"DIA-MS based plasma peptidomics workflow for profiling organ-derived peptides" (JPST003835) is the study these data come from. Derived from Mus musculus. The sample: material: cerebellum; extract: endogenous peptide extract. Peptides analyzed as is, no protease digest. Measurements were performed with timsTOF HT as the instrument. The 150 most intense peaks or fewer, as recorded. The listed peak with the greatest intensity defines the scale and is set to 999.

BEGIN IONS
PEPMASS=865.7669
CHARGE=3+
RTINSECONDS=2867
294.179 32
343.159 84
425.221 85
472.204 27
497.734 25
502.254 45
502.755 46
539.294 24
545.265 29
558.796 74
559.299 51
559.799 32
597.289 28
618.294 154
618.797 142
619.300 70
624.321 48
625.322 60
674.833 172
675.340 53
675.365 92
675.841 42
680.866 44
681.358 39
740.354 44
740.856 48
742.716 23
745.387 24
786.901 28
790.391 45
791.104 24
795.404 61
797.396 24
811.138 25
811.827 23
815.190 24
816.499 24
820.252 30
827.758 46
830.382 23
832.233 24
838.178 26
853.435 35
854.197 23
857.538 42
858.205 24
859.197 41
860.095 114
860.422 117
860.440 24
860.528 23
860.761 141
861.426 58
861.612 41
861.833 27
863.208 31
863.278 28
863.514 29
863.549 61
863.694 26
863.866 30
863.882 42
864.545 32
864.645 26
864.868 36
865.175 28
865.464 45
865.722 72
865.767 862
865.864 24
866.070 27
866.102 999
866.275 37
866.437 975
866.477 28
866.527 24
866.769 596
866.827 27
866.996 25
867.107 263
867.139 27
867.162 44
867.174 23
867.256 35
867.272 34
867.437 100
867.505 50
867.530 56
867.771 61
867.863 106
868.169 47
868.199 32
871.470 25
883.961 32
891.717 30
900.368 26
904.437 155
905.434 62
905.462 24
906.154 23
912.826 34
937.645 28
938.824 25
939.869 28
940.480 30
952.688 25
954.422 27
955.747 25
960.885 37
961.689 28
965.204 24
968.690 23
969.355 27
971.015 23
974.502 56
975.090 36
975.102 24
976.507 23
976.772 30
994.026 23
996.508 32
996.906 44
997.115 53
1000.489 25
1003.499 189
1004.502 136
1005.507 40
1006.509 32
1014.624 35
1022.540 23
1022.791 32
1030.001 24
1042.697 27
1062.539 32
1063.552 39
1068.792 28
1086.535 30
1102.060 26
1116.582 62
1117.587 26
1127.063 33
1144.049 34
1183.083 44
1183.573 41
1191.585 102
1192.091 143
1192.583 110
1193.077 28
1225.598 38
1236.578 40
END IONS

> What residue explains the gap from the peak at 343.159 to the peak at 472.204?
Observed difference: 129.045. Matching residue: glutamate (E). Residue mass: 129.043.

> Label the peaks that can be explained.
294.179 y2 +FK | 425.221 y3 +M | 675.365 y5 +HL | 790.391 y6 +D | 904.437 y7 +N | 1003.499 y8 +V | 502.254 y8++ | 1116.582 y9 +I | 558.796 y9++ | 624.321 y10++ +M | 680.866 y11++ +L | 745.387 y12++ +E | 1062.539 y17++ | 1127.063 y18++ +E | 1191.585 y19++ +E | 343.159 b3 +NVE | 472.204 b4 +E | 830.382 b7 +ETK | 618.294 b10++ +YIE | 674.833 b11++ +L | 740.354 b12++ +M | 1183.083 y19-NH3++ | 545.265 b9-NH3++ | 860.095 p-NH3+++ | 865.767 p+++ | 502.755 y8++ isotope | 559.299 y9++ isotope | 559.799 y9++ 2nd isotope | 618.797 b10++ isotope | 619.300 b10++ 2nd isotope | 675.340 b11++ isotope | 675.841 b11++ 2nd isotope | 740.856 b12++ isotope | 860.422 p-NH3+++ isotope | 860.761 p-NH3+++ 2nd isotope | 866.102 p+++ isotope | 866.437 p+++ 2nd isotope | 866.769 p+++ 3rd isotope | 905.434 y7 isotope | 1004.502 y8 isotope | 1005.507 y8 2nd isotope | 1006.509 y8 3rd isotope | 1117.587 y9 isotope | 1192.091 y19++ isotope | 1192.583 y19++ 2nd isotope | 1193.077 y19++ 3rd isotope

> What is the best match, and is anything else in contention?
NVEEETKYIELMIVNDHLMFK - very strong

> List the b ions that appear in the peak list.
b3, b4, b7, b10, b11 and b12.

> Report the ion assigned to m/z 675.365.
The peak at m/z 675.365 is assigned to y5, which represents the last 5 residues (HLMFK), charge 1+.

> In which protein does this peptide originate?
Disintegrin and metalloproteinase domain-containing protein 22 (Adam22, Q9R1V6), residues 231 to 251.